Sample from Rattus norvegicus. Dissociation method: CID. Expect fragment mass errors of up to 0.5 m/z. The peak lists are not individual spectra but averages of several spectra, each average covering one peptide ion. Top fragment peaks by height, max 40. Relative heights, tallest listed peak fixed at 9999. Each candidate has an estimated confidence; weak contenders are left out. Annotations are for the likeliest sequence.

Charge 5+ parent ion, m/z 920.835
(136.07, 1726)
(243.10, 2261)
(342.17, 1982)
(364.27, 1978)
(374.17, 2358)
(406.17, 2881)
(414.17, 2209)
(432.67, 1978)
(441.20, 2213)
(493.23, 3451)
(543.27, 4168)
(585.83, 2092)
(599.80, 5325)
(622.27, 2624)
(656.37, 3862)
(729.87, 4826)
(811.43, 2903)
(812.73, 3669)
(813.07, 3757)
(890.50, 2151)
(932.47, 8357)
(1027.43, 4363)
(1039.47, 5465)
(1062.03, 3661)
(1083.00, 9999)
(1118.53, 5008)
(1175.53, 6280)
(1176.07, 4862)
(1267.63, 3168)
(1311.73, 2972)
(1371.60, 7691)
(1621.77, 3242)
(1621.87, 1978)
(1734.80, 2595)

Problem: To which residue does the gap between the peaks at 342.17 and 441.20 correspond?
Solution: The spacing comes out at 99.03. That corresponds to valine (V), residue mass 99.07.

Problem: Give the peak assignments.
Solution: 136.07 Imm-Y; 342.17 b3; 406.17 y3; 432.67 y7^2; 441.20 b4; 493.23 y4; 543.27 b9^2; 599.80 b10^2; 622.27 y5; 656.37 b11^2; 729.87 b12^2; 811.43 b13^2 or y13^2; 813.07 b22^3; 932.47 b16^2 or b26^3; 1027.43 y8; 1039.47 y18^2 or b29^3; 1062.03 b19^2; 1083.00 y19^2; 1118.53 y20^2; 1175.53 y21^2; 1311.73 b11; 1371.60 y11; 1621.77 y13; 1621.87 b13; 1734.80 y14

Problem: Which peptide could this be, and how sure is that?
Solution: FGHVQHLEHLLFYGANMGAQNASGNTALHIC(+57.02)ALYNQESC(+57.02)AR (almost certain, 99%)